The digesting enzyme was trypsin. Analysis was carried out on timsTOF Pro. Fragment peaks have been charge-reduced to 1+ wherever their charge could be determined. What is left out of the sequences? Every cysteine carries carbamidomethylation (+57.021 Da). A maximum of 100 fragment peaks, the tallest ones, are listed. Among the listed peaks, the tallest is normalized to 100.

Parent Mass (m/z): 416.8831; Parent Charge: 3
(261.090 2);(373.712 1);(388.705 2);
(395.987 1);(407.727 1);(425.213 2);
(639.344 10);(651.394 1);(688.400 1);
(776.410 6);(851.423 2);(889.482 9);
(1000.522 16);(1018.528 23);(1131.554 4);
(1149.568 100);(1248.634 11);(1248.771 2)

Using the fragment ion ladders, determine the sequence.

Neutral precursor mass: 1247.627 Da, from m/z 416.8831 at charge 3+.

y series, C-terminal end first, starting from the mass of water plus a proton (19.018):
y(n) 425.213: +406.195 = an unassigned stretch
y(n) 639.344: +214.131 = a gap (could be L/I + T, in either order)
y(n) 776.410: +137.066 = H
y(n) 889.482: +113.072 = L/I
y(n) 1018.528: +129.046 = E
y(n) 1149.568: +131.040 = M
Subtract the last y ion from the whole peptide (MH+): 99.07 = V

Partial sequence: VMELH(214.131 Da)(406.195 Da). Each L may be isoleucine.

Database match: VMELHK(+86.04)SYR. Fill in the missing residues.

The gap of 214.131 is K(+86.04), calculated 214.132.
The gap of 406.195 is SYR, calculated 406.196.
The peptide's calculated mass is 1247.633 Da.

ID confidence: 0.90
Fragment ions:
  261.09 int. ME
  388.71 y5++
  425.21 y3
  639.34 y4
  776.41 y5
  889.48 y6
  1000.52 y7-H2O
  1018.53 y7
  1131.55 y8-H2O
  1149.57 y8
  1248.63 prec